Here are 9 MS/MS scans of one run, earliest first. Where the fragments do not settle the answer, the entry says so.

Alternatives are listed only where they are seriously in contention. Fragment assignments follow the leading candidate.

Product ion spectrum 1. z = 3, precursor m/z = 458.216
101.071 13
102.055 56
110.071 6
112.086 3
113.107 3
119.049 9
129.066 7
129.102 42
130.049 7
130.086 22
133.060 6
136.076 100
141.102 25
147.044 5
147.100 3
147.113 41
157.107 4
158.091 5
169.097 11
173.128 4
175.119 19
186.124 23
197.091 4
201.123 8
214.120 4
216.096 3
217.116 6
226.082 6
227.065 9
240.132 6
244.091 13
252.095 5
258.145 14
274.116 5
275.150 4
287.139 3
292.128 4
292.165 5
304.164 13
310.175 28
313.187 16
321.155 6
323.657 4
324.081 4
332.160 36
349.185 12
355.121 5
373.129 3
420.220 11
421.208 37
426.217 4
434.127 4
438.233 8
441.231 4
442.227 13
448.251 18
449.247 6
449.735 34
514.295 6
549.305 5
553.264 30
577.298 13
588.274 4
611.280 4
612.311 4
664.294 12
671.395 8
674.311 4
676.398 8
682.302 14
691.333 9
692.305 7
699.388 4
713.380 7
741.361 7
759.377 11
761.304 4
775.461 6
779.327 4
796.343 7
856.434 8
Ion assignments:
| m/z | ion |
|---|---|
| 101.071 | immonium Q |
| 102.055 | immonium E |
| 129.102 | y1-H2O |
| 130.086 | y1-NH3 |
| 136.076 | immonium Y |
| 147.113 | y1 |
| 216.096 | internal EN-CO |
| 226.082 | internal EN-H2O |
| 244.091 | internal EN |
| 292.128 | internal QY |
| 292.165 | y2-H2O |
| 310.175 | y2 |
| 332.160 | b2-NH3 |
| 349.185 | b2 |
| 420.220 | y3-H2O |
| 421.208 | y3-NH3 |
| 438.233 | y3 |
| 448.251 | b3 |
| 553.264 | y4 |
| 577.298 | b4 |
| 664.294 | y5-H2O |
| 674.311 | b5-NH3 |
| 682.302 | y5 |
| 691.333 | b5 |
| 779.327 | y6-NH3 |
| 796.343 | y6 |
Match: YK(+57.02)VENEDQYK
Assignment confidence: uncertain
Close rivals: (+57.02)-YKVENEDQYK (outside chance)
Too few site-determining ions to place the modification firmly.

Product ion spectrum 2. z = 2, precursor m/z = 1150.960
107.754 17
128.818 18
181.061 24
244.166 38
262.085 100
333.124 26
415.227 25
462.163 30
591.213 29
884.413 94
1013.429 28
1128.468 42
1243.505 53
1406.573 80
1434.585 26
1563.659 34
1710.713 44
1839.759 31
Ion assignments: none made
Match: unknown

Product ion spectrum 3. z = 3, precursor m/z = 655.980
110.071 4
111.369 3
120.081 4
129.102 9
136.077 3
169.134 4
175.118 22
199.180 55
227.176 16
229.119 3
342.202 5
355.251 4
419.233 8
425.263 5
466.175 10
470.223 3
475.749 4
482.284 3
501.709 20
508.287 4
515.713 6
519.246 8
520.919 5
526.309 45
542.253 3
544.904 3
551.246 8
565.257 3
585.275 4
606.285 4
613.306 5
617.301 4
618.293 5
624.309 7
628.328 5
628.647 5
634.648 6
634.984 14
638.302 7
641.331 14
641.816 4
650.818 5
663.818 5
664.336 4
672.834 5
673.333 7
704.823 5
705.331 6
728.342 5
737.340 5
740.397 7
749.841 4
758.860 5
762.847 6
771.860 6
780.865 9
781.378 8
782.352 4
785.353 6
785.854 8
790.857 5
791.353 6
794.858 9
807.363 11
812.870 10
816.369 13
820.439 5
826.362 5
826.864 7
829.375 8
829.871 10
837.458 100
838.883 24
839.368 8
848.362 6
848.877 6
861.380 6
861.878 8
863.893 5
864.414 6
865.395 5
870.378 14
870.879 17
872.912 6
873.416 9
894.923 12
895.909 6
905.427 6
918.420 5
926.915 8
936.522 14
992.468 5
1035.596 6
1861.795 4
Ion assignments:
| m/z | ion |
|---|---|
| 110.071 | immonium H |
| 175.118 | y1 |
| 199.180 | a2 |
| 227.176 | b2 |
| 229.119 | internal LD |
| 342.202 | b3 |
| 419.233 | y7++ |
| 425.263 | y3 |
| 526.309 | y4 |
| 624.309 | y5-NH3 |
| 634.648 | parent-CH4SO+++ |
| 641.331 | y5 |
| 740.397 | y6 |
| 780.865 | y14-CH4SO++ |
| 812.870 | y14++ |
| 820.439 | y7-NH3 |
| 837.458 | y7 |
| 861.380 | y15-H2O++ |
| 861.878 | y15-NH3++ |
| 870.378 | y15++ |
| 870.879 | y15++ 13C |
| 894.923 | y16-CH4SO++ |
| 918.420 | y16-NH3++ |
| 926.915 | y16++ |
| 936.522 | y8 |
| 1035.596 | y9 |
Match: LLDTDTSM(+15.99)VVPVDTHIR + a calcium ion in place of two protons (+37.947 Da) (site open)
Assignment confidence: probable
From protein: Cytochrome c oxidase subunit 2 (COX2, P00410)
Organism: Saccharomyces cerevisiae

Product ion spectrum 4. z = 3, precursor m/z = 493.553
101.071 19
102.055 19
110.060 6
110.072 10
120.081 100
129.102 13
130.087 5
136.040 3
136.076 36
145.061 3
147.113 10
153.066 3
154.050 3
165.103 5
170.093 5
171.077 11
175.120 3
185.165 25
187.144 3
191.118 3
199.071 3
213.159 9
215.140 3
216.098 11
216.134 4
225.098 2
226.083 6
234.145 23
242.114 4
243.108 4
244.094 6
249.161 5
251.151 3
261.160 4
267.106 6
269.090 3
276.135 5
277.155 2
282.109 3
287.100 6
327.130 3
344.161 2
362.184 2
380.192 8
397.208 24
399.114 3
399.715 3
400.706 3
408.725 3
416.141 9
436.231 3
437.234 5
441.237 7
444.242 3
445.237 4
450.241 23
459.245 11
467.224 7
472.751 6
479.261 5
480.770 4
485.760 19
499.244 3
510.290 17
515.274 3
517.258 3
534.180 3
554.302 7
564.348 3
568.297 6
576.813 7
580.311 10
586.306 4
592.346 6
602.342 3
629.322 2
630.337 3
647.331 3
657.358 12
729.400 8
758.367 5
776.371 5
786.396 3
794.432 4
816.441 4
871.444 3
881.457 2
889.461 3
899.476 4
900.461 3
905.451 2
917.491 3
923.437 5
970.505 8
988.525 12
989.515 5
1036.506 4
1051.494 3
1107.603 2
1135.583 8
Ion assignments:
| m/z | ion |
|---|---|
| 102.055 | immonium E |
| 120.081 | immonium F |
| 129.102 | y1-H2O |
| 130.087 | y1-NH3 |
| 136.076 | immonium Y |
| 145.061 | a2 |
| 147.113 | y1 |
| 216.134 | y2-H2O |
| 234.145 | y2 |
| 269.090 | b3-H2O |
| 287.100 | b3 |
| 397.208 | y3 |
| 399.114 | b4-NH3 |
| 416.141 | b4 |
| 510.290 | y4 |
| 657.358 | y5 |
| 786.396 | y6 |
| 900.461 | y7 |
Match: N(+0.98)GNEYNEFLYSK
Assignment confidence: probable
Close rivals: NGN(+0.98)EYNEFLYSK (outside chance)
Too few site-determining ions to place the modification firmly.
PTMs: deamidation on N1
Share of listed intensity explained: 40%
Cleavages seen: 9 of 11
From protein: Cytochrome b-c1 complex subunit 8, mitochondrial (QCR8, P08525)
Organism: Saccharomyces cerevisiae

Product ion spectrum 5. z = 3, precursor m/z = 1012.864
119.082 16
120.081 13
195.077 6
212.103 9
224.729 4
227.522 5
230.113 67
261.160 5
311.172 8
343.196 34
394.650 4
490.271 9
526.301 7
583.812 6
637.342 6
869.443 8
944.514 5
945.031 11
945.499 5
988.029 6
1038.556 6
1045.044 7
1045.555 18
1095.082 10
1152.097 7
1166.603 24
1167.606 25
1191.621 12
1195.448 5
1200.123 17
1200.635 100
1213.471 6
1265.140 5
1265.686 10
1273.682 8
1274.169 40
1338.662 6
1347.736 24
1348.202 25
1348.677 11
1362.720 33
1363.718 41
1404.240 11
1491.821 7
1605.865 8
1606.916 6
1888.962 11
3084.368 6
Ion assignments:
| m/z | ion |
|---|---|
| 120.081 | immonium F |
| 212.103 | b2-H2O |
| 230.113 | b2 |
| 261.160 | internal LF |
| 311.172 | internal PNV |
| 343.196 | b3 |
| 490.271 | b4 |
| 526.301 | internal PSVNK |
| 583.812 | y10++ |
| 637.342 | b5 |
| 869.443 | y7 |
| 944.514 | y17++ |
| 988.029 | y18++ |
| 1045.555 | y19++ |
| 1095.082 | y20++ |
| 1152.097 | y21++ |
| 1166.603 | y10 |
| 1167.606 | y10 13C |
| 1191.621 | y22-H2O++ |
| 1200.635 | y22++ |
| 1265.140 | y23-H2O++ |
| 1265.686 | y11 |
| 1274.169 | y23++ |
| 1338.662 | y24-H2O++ |
| 1362.720 | y12 |
| 1363.718 | y12 13C |
| 1404.240 | y25++ |
Match: TQLFFPNVN(+0.98)SPSVNKPVPSISLETYTR
Assignment confidence: probable
PTMs: deamidation on N9
Share of listed intensity explained: 73%
Cleavages seen: 13 of 26
From protein: COX3 mRNA-specific translational activator PET494 (PET494, P07390)
Organism: Saccharomyces cerevisiae

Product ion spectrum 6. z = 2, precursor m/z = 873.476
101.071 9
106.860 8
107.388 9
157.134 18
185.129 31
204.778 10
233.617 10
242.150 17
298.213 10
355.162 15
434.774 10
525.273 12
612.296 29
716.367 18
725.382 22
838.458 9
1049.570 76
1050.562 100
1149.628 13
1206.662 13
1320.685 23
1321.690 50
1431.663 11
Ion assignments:
| m/z | ion |
|---|---|
| 101.071 | immonium Q |
| 157.134 | a2 |
| 185.129 | b2 |
| 242.150 | internal LQ |
| 298.213 | b3 |
| 525.273 | y5 |
| 612.296 | y6 |
| 716.367 | y14-NH3++ |
| 725.382 | y7 |
| 838.458 | y8 |
| 1049.570 | y10 |
| 1320.685 | y13 |
Match: ALLQN(+0.98)GVPNILSSSGFK
Assignment confidence: favoured
Close rivals: ALLQNGVPN(+0.98)ILSSSGFK (outside chance)
Too few site-determining ions to place the modification firmly.
From protein: Small ribosomal subunit protein mS42 (RSM26, P47141)
Organism: Saccharomyces cerevisiae

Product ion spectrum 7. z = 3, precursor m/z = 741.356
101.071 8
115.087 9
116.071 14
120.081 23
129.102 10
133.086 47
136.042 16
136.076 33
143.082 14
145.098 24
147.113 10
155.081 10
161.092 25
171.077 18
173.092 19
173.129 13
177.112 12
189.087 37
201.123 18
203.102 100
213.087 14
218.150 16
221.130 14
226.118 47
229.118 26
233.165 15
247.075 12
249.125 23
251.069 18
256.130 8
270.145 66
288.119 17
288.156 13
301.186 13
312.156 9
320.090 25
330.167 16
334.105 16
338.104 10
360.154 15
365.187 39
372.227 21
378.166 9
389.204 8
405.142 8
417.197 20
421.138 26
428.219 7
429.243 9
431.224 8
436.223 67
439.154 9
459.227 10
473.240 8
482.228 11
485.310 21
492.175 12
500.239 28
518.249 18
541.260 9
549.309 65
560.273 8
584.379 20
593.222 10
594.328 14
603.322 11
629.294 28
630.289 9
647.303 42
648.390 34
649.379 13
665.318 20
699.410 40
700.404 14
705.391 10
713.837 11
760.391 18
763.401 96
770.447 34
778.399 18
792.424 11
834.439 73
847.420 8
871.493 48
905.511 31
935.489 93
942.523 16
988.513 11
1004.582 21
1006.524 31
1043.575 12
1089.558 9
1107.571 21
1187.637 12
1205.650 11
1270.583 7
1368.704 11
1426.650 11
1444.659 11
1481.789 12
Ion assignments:
| m/z | ion |
|---|---|
| 120.081 | immonium F |
| 129.102 | y1-H2O |
| 145.098 | internal TA-CO |
| 147.113 | y1 |
| 155.081 | internal TA-H2O |
| 161.092 | a2 |
| 171.077 | b2-H2O |
| 173.092 | internal TA |
| 189.087 | b2 |
| 201.123 | y2-NH3 |
| 218.150 | y2 |
| 221.130 | internal TF-CO |
| 229.118 | internal VE |
| 249.125 | internal TF |
| 251.069 | internal SM(+31.99) |
| 270.145 | b3-H2O |
| 288.119 | internal TAD |
| 288.156 | b3 |
| 301.186 | y3-CH4SO |
| 312.156 | internal TVE-H2O |
| 320.090 | internal SSM(+31.99)-H2O |
| 330.167 | internal TVE |
| 338.104 | internal SSM(+31.99) |
| 360.154 | internal ETF-H2O |
| 365.187 | y3 |
| 372.227 | y4-CH4SO |
| 378.166 | internal ETF |
| 389.204 | a4 |
| 417.197 | b4 |
| 436.223 | y4 |
| 485.310 | y5-CH4SO |
| 500.239 | b5-H2O |
| 518.249 | b5 |
| 549.309 | y5 |
| 584.379 | y6-CH4SO |
| 647.303 | b6-H2O |
| 665.318 | b6 |
| 713.837 | y14-H2O++ |
| 760.391 | b7-H2O |
| 763.401 | y7 |
| 778.399 | b7 |
| 834.439 | y8 |
| 847.420 | b8-H2O |
| 871.493 | y9-CH4SO |
| 935.489 | y9 |
| 942.523 | y10-CH4SO |
| 988.513 | y10-H2O |
| 1006.524 | y10 |
| 1043.575 | y11-CH4SO |
| 1089.558 | y11-H2O |
| 1107.571 | y11 |
| 1426.650 | y14-H2O |
| 1444.659 | y14 |
Match: STVETFISSM(+31.99)TATADVLAM(+15.99)AK
Assignment confidence: probable
PTMs: dioxidation on M10 and oxidation on M19
Share of listed intensity explained: 62%
Cleavages seen: 16 of 20
From protein: Cytochrome b-c1 complex subunit Rieske, mitochondrial (RIP1, P08067)
Organism: Saccharomyces cerevisiae

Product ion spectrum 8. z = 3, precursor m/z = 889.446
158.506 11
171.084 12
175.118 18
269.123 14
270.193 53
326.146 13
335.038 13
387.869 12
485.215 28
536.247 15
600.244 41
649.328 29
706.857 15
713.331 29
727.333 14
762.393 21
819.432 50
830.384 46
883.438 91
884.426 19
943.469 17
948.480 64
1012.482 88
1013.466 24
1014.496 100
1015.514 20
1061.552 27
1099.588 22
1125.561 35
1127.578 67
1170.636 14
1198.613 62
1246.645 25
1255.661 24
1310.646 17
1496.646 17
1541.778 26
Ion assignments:
| m/z | ion |
|---|---|
| 175.118 | y1 |
| 270.193 | b2 |
| 485.215 | y3 |
| 536.247 | y4-CH4SO |
| 600.244 | y4 |
| 649.328 | y5-CH4SO |
| 713.331 | y5 |
| 762.393 | b14-H2O++ |
| 819.432 | b15-NH3++ |
| 830.384 | b6 |
| 883.438 | y7 |
| 943.469 | b7 |
| 948.480 | y8-CH4SO |
| 1012.482 | y8 |
| 1014.496 | b8 |
| 1099.588 | a9 |
| 1125.561 | y9 |
| 1127.578 | b9 |
| 1170.636 | a10 |
| 1198.613 | b10 |
| 1246.645 | y11-CH4SO |
| 1255.661 | b11 |
| 1310.646 | y11 |
| 1541.778 | b14 |
Match: RLW(+15.99)DQDIAIAGTGQIEGLLDYM(+15.99)R
Assignment confidence: favoured

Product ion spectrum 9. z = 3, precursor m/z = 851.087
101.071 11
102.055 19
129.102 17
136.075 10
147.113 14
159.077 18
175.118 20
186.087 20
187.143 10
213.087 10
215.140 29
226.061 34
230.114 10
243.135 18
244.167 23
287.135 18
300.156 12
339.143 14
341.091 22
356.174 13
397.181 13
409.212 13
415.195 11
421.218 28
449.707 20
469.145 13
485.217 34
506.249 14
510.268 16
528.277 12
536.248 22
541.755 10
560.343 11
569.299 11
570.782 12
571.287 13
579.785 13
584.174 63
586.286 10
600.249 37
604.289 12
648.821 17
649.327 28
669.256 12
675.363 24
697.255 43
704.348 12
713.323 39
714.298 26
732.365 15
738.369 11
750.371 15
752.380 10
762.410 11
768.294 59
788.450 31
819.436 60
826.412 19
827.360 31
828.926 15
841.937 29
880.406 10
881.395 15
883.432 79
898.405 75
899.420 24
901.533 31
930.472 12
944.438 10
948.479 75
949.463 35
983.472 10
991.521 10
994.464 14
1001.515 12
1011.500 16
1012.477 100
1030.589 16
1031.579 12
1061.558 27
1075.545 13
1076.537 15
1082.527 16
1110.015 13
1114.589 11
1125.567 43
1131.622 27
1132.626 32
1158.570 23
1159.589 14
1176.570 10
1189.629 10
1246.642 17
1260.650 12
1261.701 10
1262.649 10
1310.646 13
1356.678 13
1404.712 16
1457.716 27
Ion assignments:
| m/z | ion |
|---|---|
| 101.071 | immonium Q |
| 102.055 | immonium E |
| 136.075 | immonium Y |
| 175.118 | y1 |
| 230.114 | internal AGT |
| 287.135 | internal TGQ |
| 300.156 | internal IEG |
| 397.181 | b3-H2O |
| 415.195 | b3 |
| 421.218 | y3-CH4SO |
| 485.217 | y3 |
| 536.248 | y4-CH4SO |
| 600.249 | y4 |
| 649.327 | y5-CH4SO |
| 713.323 | y5 |
| 762.410 | y6-CH4SO |
| 819.436 | y7-CH4SO |
| 826.412 | y6 |
| 883.432 | y7 |
| 899.420 | b7 |
| 948.479 | y8-CH4SO |
| 994.464 | y8-H2O |
| 1012.477 | y8 |
| 1061.558 | y9-CH4SO |
| 1125.567 | y9 |
| 1246.642 | y11-CH4SO |
| 1310.646 | y11 |
| 1404.712 | y13-CH4SO |
Match: LWDQD(+57.02)IAIAGTGQIEGLLDYM(+15.99)R
Assignment confidence: outside chance
Close rivals: (+57.02)-LWDQDIAIAGTGQIEGLLDYM(+15.99)R (outside chance)
Too few site-determining ions to place the modification firmly.

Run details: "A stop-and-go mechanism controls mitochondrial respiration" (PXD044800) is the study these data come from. The sample was prepared from Saccharomyces cerevisiae. Sample details: material: mitochondria. Proteins were proteolysed with trypsin. MS instrument: Orbitrap Exploris 480.